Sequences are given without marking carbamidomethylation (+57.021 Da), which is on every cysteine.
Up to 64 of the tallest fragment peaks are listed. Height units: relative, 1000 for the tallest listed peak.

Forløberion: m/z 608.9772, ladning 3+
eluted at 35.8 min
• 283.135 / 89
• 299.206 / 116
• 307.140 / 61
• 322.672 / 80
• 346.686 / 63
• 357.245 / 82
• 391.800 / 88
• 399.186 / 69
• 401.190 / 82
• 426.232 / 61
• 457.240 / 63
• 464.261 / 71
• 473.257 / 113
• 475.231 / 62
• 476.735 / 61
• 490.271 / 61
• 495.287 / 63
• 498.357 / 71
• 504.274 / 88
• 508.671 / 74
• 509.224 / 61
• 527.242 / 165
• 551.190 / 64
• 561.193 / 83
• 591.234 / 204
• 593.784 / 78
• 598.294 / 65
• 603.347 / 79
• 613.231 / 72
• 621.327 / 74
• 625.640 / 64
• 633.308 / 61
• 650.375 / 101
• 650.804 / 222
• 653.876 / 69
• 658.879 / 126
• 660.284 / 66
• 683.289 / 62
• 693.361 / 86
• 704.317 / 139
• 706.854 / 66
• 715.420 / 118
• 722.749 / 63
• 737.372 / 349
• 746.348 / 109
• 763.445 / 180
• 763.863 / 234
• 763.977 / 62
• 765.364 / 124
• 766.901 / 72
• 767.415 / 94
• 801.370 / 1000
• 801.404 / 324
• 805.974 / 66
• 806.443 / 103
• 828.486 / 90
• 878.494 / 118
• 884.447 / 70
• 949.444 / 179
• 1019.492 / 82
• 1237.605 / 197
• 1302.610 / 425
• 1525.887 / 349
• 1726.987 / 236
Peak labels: 307.140 -> y(2) +CK | 591.234 -> y(4) +M(ox)H | 704.317 -> y(5) +L | 801.370 -> y(6) +P | 401.190 -> y(6)++ | 763.863 -> y(13)++ | 884.447 -> y(15)++ +KL | 299.206 -> b(3) +GKL | 806.443 -> b(8) | 737.372 -> y(6)-CH4SO | 1237.605 -> y(11)-CH4SO | 603.347 -> b(6)-H2O | 504.274 -> b(10)-NH3++ | 598.294 -> int(PGQAFP)
Peptide: GKLPQPGQAFPLM(ox)HCK
Est. probability: 90%
Mods: oxidation on M13 | Elemental formula: C81H129N23O21S2 | Mass error: -4.2 ppm | Cleavages seen: 7 of 15 | Measured neutral mass: 1823.910 Da | Residues the ladder does not order: K2-L3, P4-Q8, A9-F10, M13-H14, C15-K16

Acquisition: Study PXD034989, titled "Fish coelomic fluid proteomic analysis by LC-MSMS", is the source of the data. The enzyme used for digestion was trypsin. Note that the instrument was timsTOF Pro.